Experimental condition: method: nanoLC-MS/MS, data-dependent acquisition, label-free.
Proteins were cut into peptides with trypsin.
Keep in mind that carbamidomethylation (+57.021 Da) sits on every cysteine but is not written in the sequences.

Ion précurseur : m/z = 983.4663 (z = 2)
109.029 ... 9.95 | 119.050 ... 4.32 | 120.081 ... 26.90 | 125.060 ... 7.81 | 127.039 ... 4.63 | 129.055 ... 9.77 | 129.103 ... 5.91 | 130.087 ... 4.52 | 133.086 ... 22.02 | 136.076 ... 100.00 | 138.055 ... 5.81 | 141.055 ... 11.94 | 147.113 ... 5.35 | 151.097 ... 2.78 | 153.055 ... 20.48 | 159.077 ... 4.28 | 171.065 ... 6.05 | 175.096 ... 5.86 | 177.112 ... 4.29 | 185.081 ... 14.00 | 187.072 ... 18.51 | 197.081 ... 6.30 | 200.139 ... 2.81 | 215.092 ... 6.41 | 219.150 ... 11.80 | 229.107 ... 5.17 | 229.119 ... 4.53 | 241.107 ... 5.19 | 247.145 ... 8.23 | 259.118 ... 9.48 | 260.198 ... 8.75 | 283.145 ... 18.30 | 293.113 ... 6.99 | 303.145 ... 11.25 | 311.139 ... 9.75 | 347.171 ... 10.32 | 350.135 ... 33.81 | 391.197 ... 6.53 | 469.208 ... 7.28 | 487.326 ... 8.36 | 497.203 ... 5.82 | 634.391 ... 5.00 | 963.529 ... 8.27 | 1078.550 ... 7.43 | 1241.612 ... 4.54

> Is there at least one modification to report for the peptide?
Negative.

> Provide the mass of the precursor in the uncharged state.
1964.918 Da, found by subtracting 1.00728 from the m/z and multiplying the difference by 2.

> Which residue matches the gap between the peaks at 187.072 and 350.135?
It works out to 163.063, which fits tyrosine (Y) (residue mass 163.063).

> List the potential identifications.
  GEYFVEYDGGNTFNILK (prob. 0.99)

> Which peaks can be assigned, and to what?
120.081,F immonium
129.103,y1-H2O+
130.087,y1-NH3+
136.076,Y immonium
147.113,y1+
159.077,a2+
187.072,b2+
219.150,int. FV-CO
229.119,int. VE
247.145,int. FV
260.198,y2+
283.145,int. YF-CO
293.113,int. EY
311.139,int. YF
350.135,b3+
469.208,a4+
487.326,y4+
497.203,b4+
634.391,y5+
963.529,y9+
1078.550,y10+
1241.612,y11+

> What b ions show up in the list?
b2, b3 and b4.